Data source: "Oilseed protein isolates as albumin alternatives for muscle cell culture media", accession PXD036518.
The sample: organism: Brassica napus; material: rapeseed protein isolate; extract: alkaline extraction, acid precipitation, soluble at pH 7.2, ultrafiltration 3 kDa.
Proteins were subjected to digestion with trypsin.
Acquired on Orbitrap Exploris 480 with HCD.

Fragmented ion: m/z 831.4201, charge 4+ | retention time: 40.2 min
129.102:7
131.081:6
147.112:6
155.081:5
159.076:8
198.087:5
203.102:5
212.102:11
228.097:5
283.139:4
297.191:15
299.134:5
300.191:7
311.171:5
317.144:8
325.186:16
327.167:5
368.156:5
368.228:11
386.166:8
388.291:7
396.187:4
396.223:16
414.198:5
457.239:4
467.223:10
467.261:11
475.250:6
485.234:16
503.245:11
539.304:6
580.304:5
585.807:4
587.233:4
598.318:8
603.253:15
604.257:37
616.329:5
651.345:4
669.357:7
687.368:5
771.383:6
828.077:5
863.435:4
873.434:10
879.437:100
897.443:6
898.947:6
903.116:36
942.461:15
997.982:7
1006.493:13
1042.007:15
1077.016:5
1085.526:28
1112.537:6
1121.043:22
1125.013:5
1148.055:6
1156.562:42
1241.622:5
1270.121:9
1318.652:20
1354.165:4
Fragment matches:
147.112,y1
388.291,y3
863.435,y15 2+
898.947,y16 2+
942.461,y17 2+
1006.493,y18 2+
1042.007,y19 2+
1085.526,y20 2+
1121.043,y21 2+
1156.562,y22 2+
771.383,y22 3+
1241.622,y24 2+
828.077,y24 3+
1270.121,y25 2+
1318.652,y26 2+
879.437,y26 3+
1354.165,y27 2+
903.116,y27 3+
159.076,b2
317.144,b4
503.245,b6
616.329,b7
687.368,b8
129.102,y1-H2O
997.982,y18-NH3 2+
1077.016,y20-NH3 2+
1112.537,y21-NH3 2+
1148.055,y22-NH3 2+
198.087,b3-H2O
299.134,b4-H2O
386.166,b5-H2O
485.234,b6-H2O
598.318,b7-H2O
669.357,b8-H2O
131.081,a2
475.250,a6
155.081,internal-PG
212.102,internal-PGG
283.139,internal-APGG
300.191,internal-SVI
325.186,internal-PGGI
396.223,internal-PGGIA
467.261,internal-PGGIAA
Peptide: ASGTSVIAPGGIAASAQSAANHNATVDRDEDKIK
Confidence: 99%
Modified residues: none; Calculated monoisotopic mass: 3321.6549 Da; Share of listed intensity explained: 76%; Bonds covered: 17 of 33; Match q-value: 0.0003; From protein: BnaC05g29980D protein (BnaC05g29980D, A0A078HIJ9); Position in protein: 169-202; Protein's organism: Brassica napus; Residues whose order the peaks leave open: A1-S2, G3-T4, S5-V6, G11-I12, A20-D31, K32-I33